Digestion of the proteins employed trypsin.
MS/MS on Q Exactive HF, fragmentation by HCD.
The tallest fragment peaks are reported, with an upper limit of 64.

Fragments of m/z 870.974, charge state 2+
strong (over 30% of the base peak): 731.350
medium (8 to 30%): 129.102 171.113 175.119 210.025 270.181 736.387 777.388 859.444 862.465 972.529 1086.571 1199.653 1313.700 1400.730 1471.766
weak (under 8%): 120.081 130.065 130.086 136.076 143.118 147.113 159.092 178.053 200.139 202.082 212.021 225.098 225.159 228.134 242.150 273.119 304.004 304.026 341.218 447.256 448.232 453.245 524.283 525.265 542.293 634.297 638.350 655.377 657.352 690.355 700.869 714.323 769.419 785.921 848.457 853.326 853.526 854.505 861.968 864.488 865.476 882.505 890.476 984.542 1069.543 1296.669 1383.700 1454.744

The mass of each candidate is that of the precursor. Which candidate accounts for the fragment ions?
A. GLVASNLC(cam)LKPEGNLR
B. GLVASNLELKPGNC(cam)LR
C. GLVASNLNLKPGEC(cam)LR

C, that is, GLVASNLNLKPGEC(cam)LR. b and y ions with a match: 15 for A, 16 for B and 22 for C.

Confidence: confident
Assigned peaks:
143.118,a2
171.113,b2
175.119,y1
200.139,internal NL-CO
202.082,internal SN
228.134,internal NL
270.181,b3
273.119,internal ASN
341.218,b4
448.232,y3
524.283,b6-H2O
525.265,b6-NH3
542.293,b6
634.297,y5
638.350,b7-NH3
655.377,b7
657.352,y11++
700.869,y12++
714.323,y6-NH3
731.350,y6
736.387,y13++
769.419,b8
785.921,y14++
854.505,a9
859.444,y7
861.968,parent-H2O++
862.465,parent-NH3++
864.488,b9-H2O
865.476,b9-NH3
882.505,b9
972.529,y8
1069.543,y9-NH3
1086.571,y9
1199.653,y10
1296.669,y11-NH3
1313.700,y11
1383.700,y12-NH3
1400.730,y12
1454.744,y13-NH3
1471.766,y13